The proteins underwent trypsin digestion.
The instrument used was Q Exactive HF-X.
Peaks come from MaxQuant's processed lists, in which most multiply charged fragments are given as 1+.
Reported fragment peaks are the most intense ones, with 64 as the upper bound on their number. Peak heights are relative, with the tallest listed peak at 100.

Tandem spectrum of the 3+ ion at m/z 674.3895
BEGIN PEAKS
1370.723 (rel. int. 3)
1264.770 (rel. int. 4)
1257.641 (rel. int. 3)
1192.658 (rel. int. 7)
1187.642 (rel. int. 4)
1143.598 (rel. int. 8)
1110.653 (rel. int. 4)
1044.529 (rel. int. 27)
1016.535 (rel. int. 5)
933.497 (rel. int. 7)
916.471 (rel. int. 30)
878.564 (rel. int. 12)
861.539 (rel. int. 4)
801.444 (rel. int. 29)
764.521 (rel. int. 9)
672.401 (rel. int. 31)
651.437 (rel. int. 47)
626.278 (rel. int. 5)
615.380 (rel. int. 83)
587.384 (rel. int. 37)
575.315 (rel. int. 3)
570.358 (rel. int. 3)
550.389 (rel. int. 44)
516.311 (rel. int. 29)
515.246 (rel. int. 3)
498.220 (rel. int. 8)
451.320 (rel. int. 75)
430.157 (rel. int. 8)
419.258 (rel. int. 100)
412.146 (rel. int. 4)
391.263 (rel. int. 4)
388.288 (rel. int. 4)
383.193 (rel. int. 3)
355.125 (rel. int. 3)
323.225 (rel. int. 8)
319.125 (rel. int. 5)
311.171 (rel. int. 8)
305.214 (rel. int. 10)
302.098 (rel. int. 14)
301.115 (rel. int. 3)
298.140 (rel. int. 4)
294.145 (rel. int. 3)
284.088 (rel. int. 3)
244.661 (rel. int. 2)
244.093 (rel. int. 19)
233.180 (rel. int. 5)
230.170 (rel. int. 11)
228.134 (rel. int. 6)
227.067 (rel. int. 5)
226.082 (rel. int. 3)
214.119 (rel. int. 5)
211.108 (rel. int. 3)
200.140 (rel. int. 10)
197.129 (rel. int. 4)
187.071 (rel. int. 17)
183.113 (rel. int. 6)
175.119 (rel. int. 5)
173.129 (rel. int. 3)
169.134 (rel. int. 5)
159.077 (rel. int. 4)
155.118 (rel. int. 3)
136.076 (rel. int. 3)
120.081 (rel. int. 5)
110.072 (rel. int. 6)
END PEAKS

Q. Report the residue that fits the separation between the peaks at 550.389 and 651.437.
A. That is a gap of 101.048, so it matches threonine (T) (residue mass 101.048).

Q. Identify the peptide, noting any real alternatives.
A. [TMTpro]-NPVGEDQVNLTVK[TMTpro]
ID confidence: 0.99

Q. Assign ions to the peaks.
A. 159.077 [int GE-CO], 169.134 [int PV-CO], 187.071 [int GE], 197.129 [int PV], 200.140 [int QV-CO], 214.119 [int VN], 228.134 [int QV], 244.093 [int DQ], 284.088 [int GED-H2O], 302.098 [int GED], 305.214 [whole tag], 383.193 [int PVGE], 391.263 [a1], 419.258 [b1], 430.157 [int GEDQ], 451.320 [y1], 498.220 [int PVGED], 516.311 [b2], 550.389 [y2], 587.384 [a3], 615.380 [b3], 626.278 [int PVGEDQ], 651.437 [y3], 672.401 [b4], 764.521 [y4], 801.444 [b5], 861.539 [y5-NH3], 878.564 [y5], 916.471 [b6], 1016.535 [a7], 1044.529 [b7], 1143.598 [b8], 1257.641 [b9], 1370.723 [b10]

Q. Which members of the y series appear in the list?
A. y1, y2, y3, y4 and y5.

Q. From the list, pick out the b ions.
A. b1, b2, b3, b4, b5, b6, b7, b8, b9 and b10.

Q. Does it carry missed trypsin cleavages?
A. It has none.

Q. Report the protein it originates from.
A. Myosin-binding protein C, cardiac-type (MYBPC3, Q14896), residues 755 to 767.